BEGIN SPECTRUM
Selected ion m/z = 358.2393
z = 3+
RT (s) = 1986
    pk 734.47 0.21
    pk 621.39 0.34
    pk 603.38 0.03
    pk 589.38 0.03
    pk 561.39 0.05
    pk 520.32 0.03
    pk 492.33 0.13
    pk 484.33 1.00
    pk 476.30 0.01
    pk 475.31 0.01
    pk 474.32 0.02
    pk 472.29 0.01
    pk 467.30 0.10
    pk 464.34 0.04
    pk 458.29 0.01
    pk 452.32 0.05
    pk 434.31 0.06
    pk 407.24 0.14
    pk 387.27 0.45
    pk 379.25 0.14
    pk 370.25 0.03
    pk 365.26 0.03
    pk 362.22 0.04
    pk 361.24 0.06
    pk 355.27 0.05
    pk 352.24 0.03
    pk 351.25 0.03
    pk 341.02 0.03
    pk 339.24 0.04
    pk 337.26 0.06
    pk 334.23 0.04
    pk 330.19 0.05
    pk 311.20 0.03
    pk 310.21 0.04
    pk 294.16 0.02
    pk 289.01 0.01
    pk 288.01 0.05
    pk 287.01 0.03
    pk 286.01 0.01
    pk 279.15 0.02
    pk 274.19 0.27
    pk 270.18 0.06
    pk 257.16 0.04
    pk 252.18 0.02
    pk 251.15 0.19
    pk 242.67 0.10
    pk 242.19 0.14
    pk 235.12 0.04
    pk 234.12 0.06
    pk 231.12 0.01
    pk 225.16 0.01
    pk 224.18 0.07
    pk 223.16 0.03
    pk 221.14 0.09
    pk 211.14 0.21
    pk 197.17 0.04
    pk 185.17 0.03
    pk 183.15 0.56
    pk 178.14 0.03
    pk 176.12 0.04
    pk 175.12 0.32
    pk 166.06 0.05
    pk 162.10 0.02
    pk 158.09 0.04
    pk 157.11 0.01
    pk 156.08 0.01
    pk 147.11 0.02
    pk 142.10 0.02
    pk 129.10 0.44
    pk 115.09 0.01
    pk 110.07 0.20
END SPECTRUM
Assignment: PLKIHPLVR [very strong]
Mods: none | Calculated mass: 1071.6917 Da | Mass error: +4.1 ppm | Explained intensity: 73% | Protein: Metastasis-associated protein MTA2 (MTA2, O94776) | Location: 506-514 | Organism: Homo sapiens | Precursor neutral mass: 1071.696 Da
Identified fragments:
  175.12 y1 +R
  274.19 y2 +V
  387.27 y3 +L
  484.33 y4 +P
  242.67 y4++
  621.39 y5 +H
  311.20 y5++
  734.47 y6 +I
  211.14 b2 +PL
  339.24 b3 +K
  452.32 b4 +I
  589.38 b5 +H
  157.11 y1-H2O
  158.09 y1-NH3
  257.16 y2-NH3
  370.25 y3-NH3
  467.30 y4-NH3
  434.31 b4-H2O
  183.15 a2
  561.39 a5
  352.24 precursor-H2O+++
  223.16 IH-CO internal
  235.12 HP internal
  242.19 LK internal
  251.15 IH internal
  310.21 PLV internal
  355.27 LKI internal
  379.25 KIH internal
  476.30 KIHP internal
  492.33 LKIH internal
  110.07 immonium H

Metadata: The sample is from Homo sapiens. Fragmentation was carried out by HCD.